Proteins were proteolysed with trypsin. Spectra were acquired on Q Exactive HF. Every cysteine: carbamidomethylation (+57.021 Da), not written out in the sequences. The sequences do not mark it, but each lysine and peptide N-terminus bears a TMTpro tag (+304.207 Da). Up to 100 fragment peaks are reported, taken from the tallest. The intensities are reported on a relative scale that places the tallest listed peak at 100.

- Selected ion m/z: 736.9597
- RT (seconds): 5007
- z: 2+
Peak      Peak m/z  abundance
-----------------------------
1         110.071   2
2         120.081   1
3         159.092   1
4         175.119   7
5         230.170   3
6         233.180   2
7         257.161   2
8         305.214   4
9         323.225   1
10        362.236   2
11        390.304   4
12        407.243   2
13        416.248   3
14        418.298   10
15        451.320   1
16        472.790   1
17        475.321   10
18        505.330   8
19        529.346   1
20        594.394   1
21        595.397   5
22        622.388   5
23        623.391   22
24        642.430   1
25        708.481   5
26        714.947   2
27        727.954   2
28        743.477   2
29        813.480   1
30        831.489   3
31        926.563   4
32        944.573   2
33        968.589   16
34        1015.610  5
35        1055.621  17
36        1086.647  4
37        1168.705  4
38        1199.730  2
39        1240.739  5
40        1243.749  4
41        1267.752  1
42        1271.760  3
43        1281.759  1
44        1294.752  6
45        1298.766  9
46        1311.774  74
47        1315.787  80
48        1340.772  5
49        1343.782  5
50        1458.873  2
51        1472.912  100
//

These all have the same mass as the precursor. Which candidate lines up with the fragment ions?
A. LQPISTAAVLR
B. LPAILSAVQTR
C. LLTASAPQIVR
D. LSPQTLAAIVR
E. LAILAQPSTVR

D, that is, LSPQTLAAIVR. Compare the matched b and y ions: 7 for A, 3 for B, 5 for C, 13 for D and 4 for E.

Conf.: 99%
Interpreted peaks: y1 at 175.119 | y2-17 at 257.161 | tag ion at 305.214 | a1 at 390.304 | b1 at 418.298 | b2 at 505.330 | y5 at 529.346 | y6 at 642.430 | precursor-18^2 at 727.954 | y7 at 743.477 | b5-18 at 813.480 | b5 at 831.489 | b6-18 at 926.563 | b6 at 944.573 | y9 at 968.589 | b7 at 1015.610 | y10 at 1055.621 | b8 at 1086.647 | b9 at 1199.730 | precursor at 1472.912